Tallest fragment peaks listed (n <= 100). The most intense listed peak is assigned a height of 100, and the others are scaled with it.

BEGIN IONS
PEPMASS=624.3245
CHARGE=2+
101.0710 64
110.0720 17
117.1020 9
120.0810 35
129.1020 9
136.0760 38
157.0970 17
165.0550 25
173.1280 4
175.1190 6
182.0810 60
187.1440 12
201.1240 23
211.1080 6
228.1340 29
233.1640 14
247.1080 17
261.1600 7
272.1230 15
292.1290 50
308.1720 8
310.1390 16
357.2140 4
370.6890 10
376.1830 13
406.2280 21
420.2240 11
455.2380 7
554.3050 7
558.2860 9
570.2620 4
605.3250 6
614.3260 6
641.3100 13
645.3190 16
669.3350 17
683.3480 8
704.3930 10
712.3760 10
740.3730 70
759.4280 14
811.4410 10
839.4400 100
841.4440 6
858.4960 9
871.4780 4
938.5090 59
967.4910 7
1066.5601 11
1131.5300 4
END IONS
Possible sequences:
#1 VGDIFHAVVQY (0.99)
PTMs: none | Share of listed intensity explained: 72% | Backbone bonds with an ion: 7 of 10 | Protein match: A-kinase anchor protein SPHKAP (Sphkap, Q6NSW3) | Position in protein: 1655-1665 | Organism: Mus musculus | Observed mass: 1246.634 Da | Order not fixed by the main ion series: V1-G2, I4-H6
Fragment annotation: {"182.08": "y1", "310.14": "y2", "157.10": "b2", "272.12": "b3", "669.34": "b6", "740.37": "b7", "370.69": "b7²⁺", "839.44": "b8", "420.22": "b8²⁺", "938.51": "b9", "1066.56": "b10", "292.13": "y2-H2O", "129.10": "a2", "712.38": "a7", "811.44": "a8", "228.13": "internal VQ", "233.16": "internal IF-CO", "261.16": "internal IF", "308.17": "internal HAV", "455.24": "internal FHAV", "101.07": "Imm-Q", "110.07": "Imm-H", "120.08": "Imm-F", "136.08": "Imm-Y"}

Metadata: organism=Mus musculus. Conditions of this sample: material: brain. Digestion was done with trypsin. What were the spectra measured on? Q Exactive.